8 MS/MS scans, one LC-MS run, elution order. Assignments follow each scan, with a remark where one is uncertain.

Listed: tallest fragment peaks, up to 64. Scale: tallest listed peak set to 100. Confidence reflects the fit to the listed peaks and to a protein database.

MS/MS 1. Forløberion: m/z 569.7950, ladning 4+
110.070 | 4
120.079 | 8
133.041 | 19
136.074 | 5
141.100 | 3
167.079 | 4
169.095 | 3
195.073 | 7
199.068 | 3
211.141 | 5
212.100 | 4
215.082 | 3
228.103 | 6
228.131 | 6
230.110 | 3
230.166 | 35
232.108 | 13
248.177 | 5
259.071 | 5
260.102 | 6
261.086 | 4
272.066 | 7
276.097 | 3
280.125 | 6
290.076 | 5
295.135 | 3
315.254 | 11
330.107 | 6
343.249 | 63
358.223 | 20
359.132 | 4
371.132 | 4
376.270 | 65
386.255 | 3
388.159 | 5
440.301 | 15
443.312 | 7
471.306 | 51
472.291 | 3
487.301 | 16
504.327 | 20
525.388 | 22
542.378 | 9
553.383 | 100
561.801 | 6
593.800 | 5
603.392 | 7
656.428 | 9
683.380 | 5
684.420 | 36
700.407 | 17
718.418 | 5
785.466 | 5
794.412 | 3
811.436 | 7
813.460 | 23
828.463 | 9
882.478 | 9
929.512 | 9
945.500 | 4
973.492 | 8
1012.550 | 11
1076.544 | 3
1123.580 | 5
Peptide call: [TMT6plex]-LPLMEC[Carbamidomethyl]VQM[Oxidation]TQD[Dehydrated]VQK[TMT6plex] - probable
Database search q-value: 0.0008
Taxon: Mus musculus
Annotation: 133.041 = immonium C(cam), 211.141 = int(PL), 212.100 = int(TQ-H2O), 228.131 = int(VQ), 230.110 = int(TQ), 230.166 = cleaved tag, 232.108 = int(C[Carbamidomethyl]V-CO), 260.102 = int(C[Carbamidomethyl]V), 261.086 = int(ME), 272.066 = int(EC[Carbamidomethyl]-H2O), 276.097 = int(QM[Oxidation]), 290.076 = int(EC[Carbamidomethyl]), 315.254 = a(1), 343.249 = b(1), 376.270 = y(1), 388.159 = int(C[Carbamidomethyl]VQ), 440.301 = b(2), 487.301 = y(2)-NH3, 504.327 = y(2), 525.388 = a(3), 553.383 = b(3), 593.800 = y(8)-H2O^2, 603.392 = y(3), 656.428 = a(4), 683.380 = y(4)-NH3, 684.420 = b(4), 700.407 = y(4), 785.466 = a(5), 811.436 = y(5)-NH3, 813.460 = b(5), 828.463 = y(5), 929.512 = y(6), 945.500 = a(6), 973.492 = b(6), 1012.550 = y(7)-CH4SO, 1076.544 = y(7)

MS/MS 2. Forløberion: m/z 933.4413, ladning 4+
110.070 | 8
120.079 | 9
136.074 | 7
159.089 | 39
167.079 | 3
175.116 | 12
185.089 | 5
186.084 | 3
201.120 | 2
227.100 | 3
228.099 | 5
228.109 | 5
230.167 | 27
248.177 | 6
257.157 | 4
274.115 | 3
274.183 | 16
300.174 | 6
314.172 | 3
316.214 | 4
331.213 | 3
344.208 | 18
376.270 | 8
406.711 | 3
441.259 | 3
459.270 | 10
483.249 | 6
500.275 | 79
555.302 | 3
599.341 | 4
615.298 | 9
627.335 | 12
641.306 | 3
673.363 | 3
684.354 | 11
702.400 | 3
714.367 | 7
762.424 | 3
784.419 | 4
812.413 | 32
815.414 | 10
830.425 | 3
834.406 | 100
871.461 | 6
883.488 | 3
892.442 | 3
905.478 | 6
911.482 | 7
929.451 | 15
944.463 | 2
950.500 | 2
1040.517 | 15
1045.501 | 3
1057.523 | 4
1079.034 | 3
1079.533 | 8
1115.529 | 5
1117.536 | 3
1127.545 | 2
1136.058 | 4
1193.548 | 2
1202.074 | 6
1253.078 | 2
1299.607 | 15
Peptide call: [TMT6plex]-NPWGQVEWTGK[TMT6plex]WNDNC[Carbamidomethyl]PSWNTVDPEVR selected as M+1 - probable
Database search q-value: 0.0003
Annotation: 159.089 = immonium W, 167.079 = int(PS-H2O), 175.116 = y(1), 185.089 = int(PS), 186.084 = int(GQ), 201.120 = int(TV), 227.100 = int(PE), 230.167 = cleaved tag, 257.157 = y(2)-NH3, 274.115 = int(SW), 274.183 = y(2), 316.214 = a(1), 344.208 = b(1), 441.259 = b(2), 483.249 = y(4)-NH3, 500.275 = y(4), 599.341 = a(3), 615.298 = y(5), 627.335 = b(3), 641.306 = y(11)-H2O^2, 684.354 = b(4), 702.400 = int(WTGK[TMT6plex]), 714.367 = y(6), 784.419 = a(5), 812.413 = b(5), 815.414 = y(7), 871.461 = b(11)^2, 883.488 = a(6), 911.482 = b(6), 929.451 = y(8), 1040.517 = b(7), 1079.034 = b(14)^2, 1079.533 = b(14)^2+i, 1115.529 = y(9), 1127.545 = b(15)-NH3^2, 1136.058 = b(15)^2, 1193.548 = y(18)-NH3^2, 1299.607 = b(18)-NH3^2

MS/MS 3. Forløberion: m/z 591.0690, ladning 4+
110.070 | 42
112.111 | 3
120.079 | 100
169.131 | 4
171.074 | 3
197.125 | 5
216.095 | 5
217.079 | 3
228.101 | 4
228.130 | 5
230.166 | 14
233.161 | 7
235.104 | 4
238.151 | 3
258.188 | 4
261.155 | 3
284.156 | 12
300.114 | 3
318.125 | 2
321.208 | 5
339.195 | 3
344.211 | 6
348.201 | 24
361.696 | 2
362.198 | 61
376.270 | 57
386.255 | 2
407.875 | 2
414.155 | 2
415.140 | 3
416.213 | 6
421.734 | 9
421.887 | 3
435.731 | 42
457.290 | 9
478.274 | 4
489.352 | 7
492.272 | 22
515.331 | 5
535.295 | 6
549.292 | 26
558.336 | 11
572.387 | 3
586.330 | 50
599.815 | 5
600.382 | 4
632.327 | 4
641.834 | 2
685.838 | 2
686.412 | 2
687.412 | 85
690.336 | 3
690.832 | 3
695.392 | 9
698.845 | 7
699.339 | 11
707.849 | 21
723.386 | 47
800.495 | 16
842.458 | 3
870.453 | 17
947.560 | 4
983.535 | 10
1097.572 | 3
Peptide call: [TMT6plex]-LNEHFLNTTDFLDT[Dehydrated]IK[TMT6plex] - likely; else [TMT6plex]-LNEHFLNTTDFLD[Dehydrated]TIK[TMT6plex] - unlikely
Localization is not certain.
Taxon: Mus musculus
Annotation for the leading candidate: 110.070 = immonium H, 120.079 = immonium F, 169.131 = int(T[Dehydrated]I-CO), 197.125 = int(T[Dehydrated]I), 216.095 = int(NT), 217.079 = int(TD), 228.130 = int(LN), 230.166 = cleaved tag, 233.161 = int(FL-CO), 261.155 = int(FL), 300.114 = int(TTD-H2O), 318.125 = int(TTD), 344.211 = y(4)^2, 362.198 = b(4)^2, 376.270 = y(1), 435.731 = b(5)^2, 457.290 = b(2), 489.352 = y(2), 492.272 = b(6)^2, 549.292 = b(7)^2, 558.336 = a(3), 572.387 = y(3), 586.330 = b(3), 599.815 = b(8)^2, 687.412 = y(4), 695.392 = a(4), 698.845 = b(10)-H2O^2, 699.339 = b(10)-NH3^2, 707.849 = b(10)^2, 723.386 = b(4), 800.495 = y(5), 842.458 = a(5), 870.453 = b(5), 947.560 = y(6), 983.535 = b(6), 1097.572 = b(7)

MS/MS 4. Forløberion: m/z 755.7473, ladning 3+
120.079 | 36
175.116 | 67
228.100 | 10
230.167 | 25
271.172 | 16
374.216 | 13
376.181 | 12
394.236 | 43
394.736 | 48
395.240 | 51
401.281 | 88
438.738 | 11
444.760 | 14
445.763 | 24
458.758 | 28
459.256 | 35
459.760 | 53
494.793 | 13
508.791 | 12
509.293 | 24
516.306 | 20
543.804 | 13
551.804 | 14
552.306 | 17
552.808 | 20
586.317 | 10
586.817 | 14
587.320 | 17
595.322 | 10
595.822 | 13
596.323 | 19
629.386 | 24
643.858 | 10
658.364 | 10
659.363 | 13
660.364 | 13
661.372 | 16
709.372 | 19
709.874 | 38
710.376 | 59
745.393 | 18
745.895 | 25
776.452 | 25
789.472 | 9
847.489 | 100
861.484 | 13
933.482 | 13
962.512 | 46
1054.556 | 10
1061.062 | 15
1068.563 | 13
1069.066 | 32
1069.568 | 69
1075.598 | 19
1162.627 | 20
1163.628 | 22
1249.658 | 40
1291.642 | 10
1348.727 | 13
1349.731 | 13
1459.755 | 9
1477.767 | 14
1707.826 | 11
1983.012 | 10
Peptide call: [TMT6plex]-GVGFDRTLGGLEM[Oxidation]ELRLR selected as M+1 - possible
Annotation: 120.079 = immonium F, 175.116 = y(1), 230.167 = cleaved tag, 271.172 = y(2)-NH3, 586.317 = b(10)-H2O^2, 586.817 = b(10)-NH3^2, 587.320 = b(10)-NH3^2+i, 595.322 = b(10)^2, 595.822 = b(10)^2+i, 596.323 = b(10)^2+2i, 962.512 = b(7), 1075.598 = b(8), 1707.826 = b(14)

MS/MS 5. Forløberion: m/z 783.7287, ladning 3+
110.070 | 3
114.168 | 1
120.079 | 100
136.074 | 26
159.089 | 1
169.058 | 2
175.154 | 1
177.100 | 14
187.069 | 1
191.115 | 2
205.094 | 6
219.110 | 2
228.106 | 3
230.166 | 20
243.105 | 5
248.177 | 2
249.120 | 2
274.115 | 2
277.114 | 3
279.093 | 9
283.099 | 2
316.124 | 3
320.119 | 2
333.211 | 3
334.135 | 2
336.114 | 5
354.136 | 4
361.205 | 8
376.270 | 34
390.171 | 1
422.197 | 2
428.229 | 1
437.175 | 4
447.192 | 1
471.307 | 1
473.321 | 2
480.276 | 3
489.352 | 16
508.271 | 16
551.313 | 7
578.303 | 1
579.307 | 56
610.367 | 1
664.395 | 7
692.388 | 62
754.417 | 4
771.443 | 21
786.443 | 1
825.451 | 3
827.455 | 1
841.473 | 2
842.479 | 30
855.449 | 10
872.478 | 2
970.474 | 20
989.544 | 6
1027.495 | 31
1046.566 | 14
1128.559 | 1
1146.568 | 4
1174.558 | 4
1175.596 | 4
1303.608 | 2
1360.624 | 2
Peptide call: [TMT6plex]-MFAIYDGFEGFAN[Ammonia-loss]GQIK[TMT6plex] - possible; else [TMT6plex]-MFAIYDGFEGFANGQ[Ammonia-loss]IK[TMT6plex] - unlikely
Localization is not certain.
Annotation for the leading candidate: 120.079 = immonium F, 136.074 = immonium Y, 169.058 = int(AN[Ammonia-loss]), 177.100 = int(GF-CO), 187.069 = int(EG), 191.115 = int(FA-CO), 205.094 = int(GF), 219.110 = int(FA), 230.166 = cleaved tag, 249.120 = int(FE-CO), 277.114 = int(FE), 279.093 = int(YD), 283.099 = int(N[Ammonia-loss]GQ), 316.124 = int(FAN[Ammonia-loss]), 320.119 = int(DGF), 333.211 = a(1), 334.135 = int(GFE), 336.114 = int(YDG), 354.136 = int(AN[Ammonia-loss]GQ), 361.205 = b(1), 376.270 = y(1), 480.276 = a(2), 489.352 = y(2), 508.271 = b(2), 551.313 = a(3), 579.307 = b(3), 664.395 = a(4), 692.388 = b(4), 754.417 = y(5)-NH3, 771.443 = y(5), 825.451 = y(6)-NH3, 827.455 = a(5), 842.479 = y(6), 855.449 = b(5), 970.474 = b(6), 989.544 = y(7), 1027.495 = b(7), 1046.566 = y(8), 1146.568 = a(8), 1174.558 = b(8), 1175.596 = y(9), 1303.608 = b(9), 1360.624 = b(10)

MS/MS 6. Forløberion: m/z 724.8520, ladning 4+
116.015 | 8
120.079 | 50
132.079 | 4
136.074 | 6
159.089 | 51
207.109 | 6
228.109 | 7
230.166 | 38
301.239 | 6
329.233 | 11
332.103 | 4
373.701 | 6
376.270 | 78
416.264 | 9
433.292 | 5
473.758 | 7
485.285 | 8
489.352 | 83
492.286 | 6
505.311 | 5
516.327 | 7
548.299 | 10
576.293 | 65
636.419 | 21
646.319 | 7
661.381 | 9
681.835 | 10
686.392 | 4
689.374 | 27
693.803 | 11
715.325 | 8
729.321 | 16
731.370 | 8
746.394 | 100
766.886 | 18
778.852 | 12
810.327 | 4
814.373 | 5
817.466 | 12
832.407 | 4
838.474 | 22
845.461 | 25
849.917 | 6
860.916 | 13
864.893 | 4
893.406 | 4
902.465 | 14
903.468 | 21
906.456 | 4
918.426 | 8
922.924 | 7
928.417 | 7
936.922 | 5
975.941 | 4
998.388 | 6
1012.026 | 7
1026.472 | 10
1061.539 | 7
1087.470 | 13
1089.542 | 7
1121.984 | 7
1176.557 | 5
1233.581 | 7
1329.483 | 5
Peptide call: unknown

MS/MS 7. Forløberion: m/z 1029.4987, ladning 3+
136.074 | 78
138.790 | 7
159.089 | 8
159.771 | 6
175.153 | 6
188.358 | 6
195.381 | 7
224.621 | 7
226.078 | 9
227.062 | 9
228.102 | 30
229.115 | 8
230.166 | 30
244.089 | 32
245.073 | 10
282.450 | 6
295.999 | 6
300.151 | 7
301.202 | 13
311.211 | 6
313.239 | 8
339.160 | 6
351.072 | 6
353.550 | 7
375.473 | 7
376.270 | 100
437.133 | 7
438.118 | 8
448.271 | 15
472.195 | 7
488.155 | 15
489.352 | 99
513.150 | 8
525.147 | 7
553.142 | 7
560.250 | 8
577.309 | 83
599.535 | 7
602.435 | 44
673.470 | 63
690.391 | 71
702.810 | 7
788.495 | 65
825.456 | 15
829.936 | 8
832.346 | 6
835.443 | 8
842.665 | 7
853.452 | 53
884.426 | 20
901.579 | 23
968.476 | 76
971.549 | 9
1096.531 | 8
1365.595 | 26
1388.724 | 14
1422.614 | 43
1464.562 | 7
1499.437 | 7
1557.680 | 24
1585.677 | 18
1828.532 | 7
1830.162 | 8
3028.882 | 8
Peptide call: [TMT6plex]-AFELYDQDGN[Ammonia-loss]GYIDENELDALLK[TMT6plex] - likely
Annotation: 136.074 = immonium Y, 227.062 = int(DE-H2O), 229.115 = int(ID), 230.166 = cleaved tag, 244.089 = int(DQ), 245.073 = int(DE), 300.151 = int(LDA), 301.202 = b(1), 376.270 = y(1), 448.271 = b(2), 472.195 = int(IDEN), 488.155 = int(DENE), 489.352 = y(2), 577.309 = b(3), 602.435 = y(3), 673.470 = y(4), 690.391 = b(4), 788.495 = y(5), 825.456 = a(5), 835.443 = b(5)-H2O, 853.452 = b(5), 901.579 = y(6), 968.476 = b(6), 1096.531 = b(7), 1365.595 = b(10), 1388.724 = y(10), 1422.614 = b(11), 1557.680 = a(12), 1585.677 = b(12)

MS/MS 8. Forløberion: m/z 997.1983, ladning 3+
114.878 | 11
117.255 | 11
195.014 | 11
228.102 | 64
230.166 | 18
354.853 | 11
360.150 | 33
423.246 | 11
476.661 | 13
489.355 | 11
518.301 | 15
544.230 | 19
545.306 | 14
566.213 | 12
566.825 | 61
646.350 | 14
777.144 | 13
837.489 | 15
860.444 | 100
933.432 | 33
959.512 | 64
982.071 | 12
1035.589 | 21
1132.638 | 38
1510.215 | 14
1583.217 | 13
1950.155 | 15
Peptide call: [TMT6plex]-VSETVDVPSPFDLLEPPTSGGFLK[TMT6plex] - probable
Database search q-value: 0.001
Taxon: Mus musculus
Cleavage: one end was not made by the enzyme
Annotation: 230.166 = cleaved tag, 360.150 = int(PFD), 489.355 = y(2), 518.301 = y(8)^2, 544.230 = int(PSPFD), 545.306 = b(3), 566.825 = y(9)^2, 646.350 = b(4), 837.489 = y(6), 860.444 = b(6), 959.512 = b(7), 1035.589 = y(8), 1132.638 = y(9)

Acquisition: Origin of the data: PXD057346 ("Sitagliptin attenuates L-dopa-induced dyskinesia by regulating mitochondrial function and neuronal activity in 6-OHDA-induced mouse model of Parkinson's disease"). Organism(s): Mus musculus. The sample: run type: fraction series; material: striatum; mixed conditions: vehicle + L-dopa and sitagliptin + L-dopa; fraction: fraction 09. Digestion enzyme: trypsin. Instrument and fragmentation method: Orbitrap Exploris 240, HCD.